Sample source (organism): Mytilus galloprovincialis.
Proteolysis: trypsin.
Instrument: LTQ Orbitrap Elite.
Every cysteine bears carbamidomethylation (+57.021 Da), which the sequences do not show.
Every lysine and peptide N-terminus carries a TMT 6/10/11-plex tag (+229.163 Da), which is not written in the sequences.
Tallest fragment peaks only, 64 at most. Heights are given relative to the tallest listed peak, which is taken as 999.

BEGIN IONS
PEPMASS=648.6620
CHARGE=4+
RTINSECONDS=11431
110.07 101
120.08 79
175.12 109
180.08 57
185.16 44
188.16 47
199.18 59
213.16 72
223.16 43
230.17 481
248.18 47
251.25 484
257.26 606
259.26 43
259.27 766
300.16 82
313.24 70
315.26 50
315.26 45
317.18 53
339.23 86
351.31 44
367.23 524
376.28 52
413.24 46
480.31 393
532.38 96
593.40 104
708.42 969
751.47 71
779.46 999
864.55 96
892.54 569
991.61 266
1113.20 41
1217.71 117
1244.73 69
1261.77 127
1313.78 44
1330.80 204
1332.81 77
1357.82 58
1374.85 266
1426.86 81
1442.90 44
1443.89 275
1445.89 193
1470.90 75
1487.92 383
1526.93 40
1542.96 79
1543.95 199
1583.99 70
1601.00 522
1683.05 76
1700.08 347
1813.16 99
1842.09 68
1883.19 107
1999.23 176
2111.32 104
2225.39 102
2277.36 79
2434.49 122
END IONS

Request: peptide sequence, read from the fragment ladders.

Given a precursor m/z of 648.6620 and a charge of 4+, the neutral mass equals 2590.619 Da.

y series read C-terminus first; origin at water plus a proton (19.018):
y1 175.12: +156.10 = R
y2 532.38: +357.26 = K(+229.16)
y 1261.77: +729.39 = residues not identified by this step
y 1374.85: +113.08 = L/I
y 1487.92: +113.07 = L/I
y 1601.00: +113.08 = L/I
y 1700.08: +99.08 = V
y 1813.16: +113.08 = L/I
y 1999.23: +186.07 = a mass that would fit W, or A + D, or E + G
y 2225.39: +226.16 = possibly L/I + L/I
MH+ minus the last y ion: 366.24 = H with the terminal +229.16

The b-ion series, read from the N-terminus, with a start of 1.007 (one proton):
b1 367.23: +366.22 = H with the terminal +229.16
b2 480.31: +113.08 = L/I
b3 593.40: +113.09 = L/I
b4 708.42: +115.02 = D
b5 779.46: +71.04 = A
b6 892.54: +113.08 = L/I
b7 991.61: +99.07 = V

That gives HLLDALVLLL(729.39 Da)KR; these steps do not settle the rest. L stands for leucine or isoleucine, which have the same mass.

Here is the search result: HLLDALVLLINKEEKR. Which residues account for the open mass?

Gap 729.39 -> NK(+229.16)EE (729.386)
Its calculated mass is 2590.614 Da, and the precursor gives 2590.619.

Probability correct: 99%
Interpreted peaks: [(779.46, "b5"), (708.42, "b4"), (892.54, "b6"), (367.23, "b1"), (1601.00, "y9"), (230.17, "whole tag"), (480.31, "b2"), (1487.92, "y8"), (1700.08, "y10"), (1374.85, "y7"), (991.61, "b7"), (1999.23, "y13"), (1261.77, "y6"), (175.12, "y1"), (593.40, "b3"), (2225.39, "y15"), (110.07, "imm(H)"), (1813.16, "y11"), (532.38, "y2"), (864.55, "prec^3+"), (339.23, "a1"), (300.16, "internal LDA"), (1683.05, "y10-17"), (1470.90, "y8-17"), (213.16, "internal LV"), (751.47, "a5"), (1583.99, "y9-17"), (1244.73, "y6-17"), (1357.82, "y7-17"), (413.24, "internal LLDA"), (185.16, "internal LV-28"), (1113.20, "y15^2+")]